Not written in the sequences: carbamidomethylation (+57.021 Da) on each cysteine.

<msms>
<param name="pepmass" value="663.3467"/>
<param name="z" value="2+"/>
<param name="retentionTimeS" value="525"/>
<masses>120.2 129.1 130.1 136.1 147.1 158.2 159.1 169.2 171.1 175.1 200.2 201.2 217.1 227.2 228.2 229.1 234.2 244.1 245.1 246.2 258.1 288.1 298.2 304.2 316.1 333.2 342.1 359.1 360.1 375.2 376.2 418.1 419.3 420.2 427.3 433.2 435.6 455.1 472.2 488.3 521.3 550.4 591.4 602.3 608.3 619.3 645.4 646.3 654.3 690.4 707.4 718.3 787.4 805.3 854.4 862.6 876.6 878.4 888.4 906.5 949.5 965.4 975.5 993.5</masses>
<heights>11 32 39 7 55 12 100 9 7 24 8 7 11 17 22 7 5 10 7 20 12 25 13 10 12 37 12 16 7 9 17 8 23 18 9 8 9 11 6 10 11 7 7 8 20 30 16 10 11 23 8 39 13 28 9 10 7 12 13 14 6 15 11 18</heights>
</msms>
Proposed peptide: SRDLFVSTSWK
Certainty: confident
Calculated mass: 1324.6776 Da; Mass error: +1.0 ppm; Bonds covered: 9 of 10; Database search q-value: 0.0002; Observed mass: 1324.679 Da; Order not shown by the fragments: S1-R2
Fragment matches: Imm-F at 120.2, y1-H2O at 129.1, y1-NH3 at 130.1, y1 at 147.1, Imm-W at 159.1, b2 at 244.1, y2-NH3 at 316.1, y2 at 333.2, b3-NH3 at 342.1, b3 at 359.1, y3 at 420.2, b4 at 472.2, y4 at 521.3, b5-NH3 at 602.3, y5 at 608.3, b5 at 619.3, p-H2O^2 at 654.3, y6 at 707.4, b6 at 718.3, b7-H2O at 787.4, b7 at 805.3, y7 at 854.4, b8-H2O at 888.4, b8 at 906.5, y8-H2O at 949.5, b9-H2O at 975.5, b9 at 993.5

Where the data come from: Spectral libraries for DIA and PRM assays of viral proteins were also generated. Digestion enzyme: trypsin. Which instrument? Orbitrap Fusion Lumos. Fragment m/z values are accurate only to about 0.5.